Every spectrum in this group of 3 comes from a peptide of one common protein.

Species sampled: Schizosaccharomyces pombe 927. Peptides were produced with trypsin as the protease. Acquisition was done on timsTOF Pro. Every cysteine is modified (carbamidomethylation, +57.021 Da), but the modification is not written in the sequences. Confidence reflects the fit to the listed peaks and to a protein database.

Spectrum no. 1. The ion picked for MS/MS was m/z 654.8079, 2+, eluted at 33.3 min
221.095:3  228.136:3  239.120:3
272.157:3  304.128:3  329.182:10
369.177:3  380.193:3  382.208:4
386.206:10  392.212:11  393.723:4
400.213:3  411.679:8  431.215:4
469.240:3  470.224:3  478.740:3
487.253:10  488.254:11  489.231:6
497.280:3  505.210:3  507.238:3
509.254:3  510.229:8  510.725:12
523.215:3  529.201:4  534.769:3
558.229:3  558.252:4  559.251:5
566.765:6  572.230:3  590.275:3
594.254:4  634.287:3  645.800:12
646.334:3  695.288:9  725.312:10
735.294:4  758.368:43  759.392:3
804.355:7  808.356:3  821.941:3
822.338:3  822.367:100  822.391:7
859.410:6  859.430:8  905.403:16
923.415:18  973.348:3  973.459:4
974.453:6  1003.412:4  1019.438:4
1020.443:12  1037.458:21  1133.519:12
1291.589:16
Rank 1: SALNTPAM[Oxidation]DSSAK (prob. 0.99)
Matched peaks: 392.212 = y4; 507.238 = y5; 725.312 = y7; 822.367 = y8; 411.679 = y8++; 923.415 = y9; 1037.458 = y10; 272.157 = b3; 386.206 = b4; 487.253 = b5; 489.231 = y5-H2O; 590.275 = y6-CH4SO; 758.368 = y8-CH4SO; 804.355 = y8-H2O; 859.410 = y9-CH4SO; 905.403 = y9-H2O; 973.459 = y10-CH4SO; 1019.438 = y10-H2O; 1020.443 = y10-NH3; 510.229 = y10-H2O++; 510.725 = y10-NH3++; 1133.519 = y11-NH3; 566.765 = y11-H2O++; 369.177 = b4-NH3; 469.240 = b5-H2O; 470.224 = b5-NH3; 645.800 = p-H2O++; 228.136 = int LN; 329.182 = int LNT

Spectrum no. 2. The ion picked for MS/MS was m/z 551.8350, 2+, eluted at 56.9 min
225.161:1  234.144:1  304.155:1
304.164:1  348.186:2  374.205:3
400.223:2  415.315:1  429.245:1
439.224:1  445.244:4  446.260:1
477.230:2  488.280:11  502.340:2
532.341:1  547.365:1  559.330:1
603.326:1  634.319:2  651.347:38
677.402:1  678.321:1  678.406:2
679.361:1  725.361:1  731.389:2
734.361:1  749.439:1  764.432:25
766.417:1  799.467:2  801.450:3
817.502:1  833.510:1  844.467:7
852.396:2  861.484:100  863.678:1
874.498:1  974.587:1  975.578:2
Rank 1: KIPLYALER (prob. 0.99)
Matched peaks: 304.164 = y2; 488.280 = y4; 651.347 = y5; 764.432 = y6; 861.484 = y7; 400.223 = y3-NH3; 634.319 = y5-NH3; 374.205 = y6-NH3++; 225.161 = b2-NH3; 445.244 = int PLYA

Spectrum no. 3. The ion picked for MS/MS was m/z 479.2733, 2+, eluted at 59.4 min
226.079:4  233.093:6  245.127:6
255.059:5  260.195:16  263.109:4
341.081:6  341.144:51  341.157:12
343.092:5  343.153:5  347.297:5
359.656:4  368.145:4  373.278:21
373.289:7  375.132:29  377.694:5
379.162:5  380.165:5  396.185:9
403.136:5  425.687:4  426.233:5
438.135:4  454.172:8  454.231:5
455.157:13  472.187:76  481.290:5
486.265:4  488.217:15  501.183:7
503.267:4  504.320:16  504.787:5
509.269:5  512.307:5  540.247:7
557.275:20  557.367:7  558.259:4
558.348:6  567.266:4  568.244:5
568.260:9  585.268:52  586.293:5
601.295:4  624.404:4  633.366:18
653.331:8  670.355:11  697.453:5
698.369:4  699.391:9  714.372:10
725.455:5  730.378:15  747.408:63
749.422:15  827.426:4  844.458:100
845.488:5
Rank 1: LPNEMILK (prob. 0.99)
Matched peaks: 260.195 = y2; 373.278 = y3; 504.320 = y4; 633.366 = y5; 747.408 = y6; 844.458 = y7; 454.231 = b4; 585.268 = b5; 730.378 = y6-NH3; 827.426 = y7-NH3; 567.266 = b5-H2O; 568.244 = b5-NH3; 426.233 = a4; 557.275 = a5; 341.144 = int PNE; 375.132 = int NEM; 472.187 = int PNEM; 488.217 = int NEMI

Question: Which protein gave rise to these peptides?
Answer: 3-hydroxy-3-methylglutaryl-coenzyme A reductase (hmg1, Q10283).

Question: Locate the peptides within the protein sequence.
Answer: LPNEMILK (58-65), KIPLYALER (627-635), SALNTPAMDSSAK (1024-1036).

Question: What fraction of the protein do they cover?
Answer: 3% coverage, from 30 of 1053 residues.